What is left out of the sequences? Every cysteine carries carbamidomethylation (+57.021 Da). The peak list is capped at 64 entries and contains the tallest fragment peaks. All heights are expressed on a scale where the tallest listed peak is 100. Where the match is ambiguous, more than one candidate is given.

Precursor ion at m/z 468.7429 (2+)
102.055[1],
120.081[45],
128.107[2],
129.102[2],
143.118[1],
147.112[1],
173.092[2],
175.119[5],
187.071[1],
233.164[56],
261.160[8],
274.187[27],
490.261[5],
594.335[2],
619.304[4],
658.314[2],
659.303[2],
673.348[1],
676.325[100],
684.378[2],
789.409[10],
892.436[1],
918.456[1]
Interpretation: FIGETDVR
Conf.: moderate, 65%
Also possible: FLGETDVR - very weak, 35%
Mass alone cannot separate the I and L versions.
Measured neutral mass: 935.471 Da
Ion assignments for the first candidate:
Imm-E: 102.06
Imm-F: 120.08
y1: 175.12
int. GE: 187.07
a2: 233.16
b2: 261.16
y2: 274.19
y4: 490.26
y5: 619.30
y6-H2O: 658.31
y6-NH3: 659.30
y6: 676.33
y7: 789.41

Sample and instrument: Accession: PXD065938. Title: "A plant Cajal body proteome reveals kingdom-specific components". The sample derives from Nicotiana benthamiana. Sample conditions: material: leaf nuclear fractions and isolated Cajal bodies; extract: fluorescence-activated sorted nuclei and particles, crosslink reversed; method: label-free, Orbitrap Exploris 480, top20 HCD; pooled peak list. Proteins were cut into peptides with trypsin. Note that fragments of known charge are reported as if singly charged.